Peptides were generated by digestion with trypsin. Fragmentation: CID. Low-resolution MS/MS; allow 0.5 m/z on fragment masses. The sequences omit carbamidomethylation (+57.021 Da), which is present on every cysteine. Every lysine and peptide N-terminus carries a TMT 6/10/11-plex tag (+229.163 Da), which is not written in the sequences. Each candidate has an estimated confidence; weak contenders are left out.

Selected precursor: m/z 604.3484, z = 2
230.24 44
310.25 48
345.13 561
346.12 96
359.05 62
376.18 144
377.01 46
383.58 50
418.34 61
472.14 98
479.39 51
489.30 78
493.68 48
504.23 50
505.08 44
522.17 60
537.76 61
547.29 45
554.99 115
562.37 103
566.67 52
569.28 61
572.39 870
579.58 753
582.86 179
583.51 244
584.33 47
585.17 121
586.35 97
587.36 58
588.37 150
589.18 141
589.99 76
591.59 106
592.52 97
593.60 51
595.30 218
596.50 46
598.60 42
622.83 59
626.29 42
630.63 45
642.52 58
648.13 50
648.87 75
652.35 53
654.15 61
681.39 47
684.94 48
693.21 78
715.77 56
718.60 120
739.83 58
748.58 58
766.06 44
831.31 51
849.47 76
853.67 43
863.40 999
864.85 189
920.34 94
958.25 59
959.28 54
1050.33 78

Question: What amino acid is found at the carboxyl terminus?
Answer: Residue: arginine (R).

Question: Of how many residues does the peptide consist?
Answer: The peptide has 8 residues.

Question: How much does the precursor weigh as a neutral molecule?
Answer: 1206.682 Da, the result of (m/z minus 1.00728) times 2.

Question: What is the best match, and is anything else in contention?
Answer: ELLYDGLR, 98%

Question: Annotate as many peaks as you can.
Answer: 345.13 -> y3, 849.47 -> y7, 359.05 -> b1, 472.14 -> b2, 585.17 -> b3, 863.40 -> b5, 920.34 -> b6, 831.31 -> y7-H2O, 595.30 -> precursor-H2O^2+